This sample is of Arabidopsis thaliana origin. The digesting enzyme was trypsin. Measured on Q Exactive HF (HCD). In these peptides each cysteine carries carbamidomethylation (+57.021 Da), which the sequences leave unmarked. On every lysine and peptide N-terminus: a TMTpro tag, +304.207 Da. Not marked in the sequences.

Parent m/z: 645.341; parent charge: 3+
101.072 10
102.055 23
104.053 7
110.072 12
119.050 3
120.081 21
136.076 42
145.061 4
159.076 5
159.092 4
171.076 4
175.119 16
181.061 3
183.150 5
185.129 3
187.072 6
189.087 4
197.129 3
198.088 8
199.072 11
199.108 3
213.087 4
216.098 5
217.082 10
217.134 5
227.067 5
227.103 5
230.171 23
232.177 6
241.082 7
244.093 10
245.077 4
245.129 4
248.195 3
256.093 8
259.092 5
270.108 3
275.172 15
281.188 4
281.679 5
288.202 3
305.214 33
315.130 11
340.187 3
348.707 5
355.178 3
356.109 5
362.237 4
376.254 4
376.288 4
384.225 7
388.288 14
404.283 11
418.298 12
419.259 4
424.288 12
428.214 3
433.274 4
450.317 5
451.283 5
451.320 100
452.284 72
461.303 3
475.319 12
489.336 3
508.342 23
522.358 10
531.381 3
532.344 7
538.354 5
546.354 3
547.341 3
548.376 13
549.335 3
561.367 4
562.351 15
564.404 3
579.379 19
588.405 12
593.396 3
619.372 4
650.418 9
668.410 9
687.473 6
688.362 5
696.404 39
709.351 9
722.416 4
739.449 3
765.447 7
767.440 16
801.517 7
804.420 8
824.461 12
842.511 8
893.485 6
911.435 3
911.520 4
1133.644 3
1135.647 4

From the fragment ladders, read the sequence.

From precursor m/z 645.341 and charge 3+, the neutral mass comes to 1933.001 Da.

y ladder from the C-terminus, baseline water + proton = 19.018:
y1 451.320: +432.302 = K(+304.21)
y2 579.379: +128.059 = Q
y3 650.418: +71.039 = A
y4 765.447: +115.029 = D
The gap from the last y ion to the whole peptide (MH+) is 1168.56, which corresponds to a gap (residues unknown)

b ions: N-terminus first, starting mass one proton (1.007):
b1 452.284: +451.277 = F with the terminal +304.21
b2 549.335: +97.051 = P
b3 696.404: +147.069 = F
b4 767.440: +71.036 = A
b5 824.461: +57.021 = G

Joining the ladders at b 824.461 and y 765.447: 345.11 = a gap (residues unknown)

Partial sequence: FPFAG[345.11]DAQK.

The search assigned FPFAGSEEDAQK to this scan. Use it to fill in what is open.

SEE weighs 345.117, for the gap of 345.11.
Whole peptide: calculated 1933.008 Da, measured 1933.001.

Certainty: very high, 99%
Peak assignments:
y1+ 451.320
b1+ 452.284
b3+ 696.404
whole tag 305.214
imm(E) 102.055
imm(F) 120.081
y2+ 579.379
b4+ 767.440
y2-NH3+ 562.351
a1+ 424.288
b5+ 824.461
internal DAQ 315.130
imm(Q) 101.072
y3+ 650.418
a3+ 668.410
internal AGS-H2O 198.088
y4+ 765.447
b6-H2O+ 893.485
internal AGS 216.098
y2-NH3++ 281.679
y2-H2O+ 561.367
b2+ 549.335
a4+ 739.449